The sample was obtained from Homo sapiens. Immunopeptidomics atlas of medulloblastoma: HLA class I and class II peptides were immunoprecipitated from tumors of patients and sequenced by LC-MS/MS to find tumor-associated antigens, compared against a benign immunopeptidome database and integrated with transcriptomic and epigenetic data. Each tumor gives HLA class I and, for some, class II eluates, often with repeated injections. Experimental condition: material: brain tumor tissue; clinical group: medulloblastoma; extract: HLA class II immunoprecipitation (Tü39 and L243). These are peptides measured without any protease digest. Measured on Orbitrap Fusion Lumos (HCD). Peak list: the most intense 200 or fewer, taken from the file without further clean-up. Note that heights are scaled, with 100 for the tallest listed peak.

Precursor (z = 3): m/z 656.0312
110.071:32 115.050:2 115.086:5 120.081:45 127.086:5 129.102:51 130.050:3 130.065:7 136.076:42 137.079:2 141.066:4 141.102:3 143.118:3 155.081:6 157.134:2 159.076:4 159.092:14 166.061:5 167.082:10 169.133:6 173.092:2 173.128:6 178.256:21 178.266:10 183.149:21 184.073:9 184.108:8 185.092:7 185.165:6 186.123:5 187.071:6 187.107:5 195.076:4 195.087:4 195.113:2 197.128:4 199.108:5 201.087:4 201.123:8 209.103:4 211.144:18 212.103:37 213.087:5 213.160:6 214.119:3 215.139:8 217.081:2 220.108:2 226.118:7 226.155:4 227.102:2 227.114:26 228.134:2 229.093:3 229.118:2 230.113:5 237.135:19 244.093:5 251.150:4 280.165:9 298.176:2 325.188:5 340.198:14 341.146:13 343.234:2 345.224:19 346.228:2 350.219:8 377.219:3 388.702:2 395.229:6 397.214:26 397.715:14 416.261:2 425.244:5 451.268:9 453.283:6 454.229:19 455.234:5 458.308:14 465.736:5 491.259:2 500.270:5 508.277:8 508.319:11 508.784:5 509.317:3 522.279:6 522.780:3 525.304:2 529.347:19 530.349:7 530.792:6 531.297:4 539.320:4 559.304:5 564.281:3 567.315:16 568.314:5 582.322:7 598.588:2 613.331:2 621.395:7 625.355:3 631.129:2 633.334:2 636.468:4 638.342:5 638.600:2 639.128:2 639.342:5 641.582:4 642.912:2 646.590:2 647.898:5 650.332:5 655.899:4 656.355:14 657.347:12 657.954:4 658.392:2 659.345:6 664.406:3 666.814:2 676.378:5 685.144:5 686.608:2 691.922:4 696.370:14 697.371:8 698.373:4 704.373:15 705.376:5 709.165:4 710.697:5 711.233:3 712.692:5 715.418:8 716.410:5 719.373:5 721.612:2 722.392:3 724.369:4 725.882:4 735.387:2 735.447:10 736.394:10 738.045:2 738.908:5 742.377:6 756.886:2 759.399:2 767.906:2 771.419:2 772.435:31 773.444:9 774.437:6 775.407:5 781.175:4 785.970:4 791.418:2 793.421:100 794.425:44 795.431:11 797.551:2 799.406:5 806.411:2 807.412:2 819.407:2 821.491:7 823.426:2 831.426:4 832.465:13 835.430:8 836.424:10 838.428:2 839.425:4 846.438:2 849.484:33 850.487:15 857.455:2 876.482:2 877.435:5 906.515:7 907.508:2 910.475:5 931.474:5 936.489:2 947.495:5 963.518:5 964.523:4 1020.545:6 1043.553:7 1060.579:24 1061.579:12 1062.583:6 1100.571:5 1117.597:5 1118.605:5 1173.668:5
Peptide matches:
1) IPPSILNNPNIPNEIIHA | 99%
Mods: none; Elemental formula: C89H144N24O26; Calculated monoisotopic mass: 1965.0684 Da; Matched intensity: 41%; Source protein: Heterogeneous nuclear ribonucleoprotein M (HNRNPM, P52272); Residues: 179-196; Protein's organism: Homo sapiens; Precursor neutral mass: 1965.072 Da
Fragment annotation:
- imm(H), 110.071
- a2, 183.149
- y2-H2O, 209.103
- b2, 211.144
- y2, 227.114
- PSI-H2O internal, 280.165
- PSI internal, 298.176
- PNI internal, 325.188
- y3, 340.198
- PNE internal, 341.146
- b4-H2O, 377.219
- y7-NH3 2+, 388.702
- b4, 395.229
- y7 2+, 397.214
- y7 2+ isotope, 397.715
- y4, 453.283
- IPNE internal, 454.229
- IPNE internal isotope, 455.234
- b5, 508.319
- PSILN internal, 525.304
- y10 2+, 559.304
- PNEII internal, 567.315
- PNEII internal isotope, 568.314
- y5, 582.322
- b6, 621.395
- PSILNN internal, 639.342
- y6, 696.370
- y6 isotope, 697.371
- y6 2nd isotope, 698.373
- PNEIIH internal, 704.373
- PNEIIH internal isotope, 705.376
- b7, 735.447
- y7-H2O, 775.407
- y7, 793.421
- y7 isotope, 794.425
- y7 2nd isotope, 795.431
- a8, 821.491
- b8-NH3, 832.465
- b8, 849.484
- b8 isotope, 850.487
- y8, 906.515
- y9, 1020.545
- b10-NH3, 1043.553
- b10, 1060.579
- b10 isotope, 1061.579
- b10 2nd isotope, 1062.583
- y10-NH3, 1100.571
- y10, 1117.597
- y10 isotope, 1118.605
- b11, 1173.668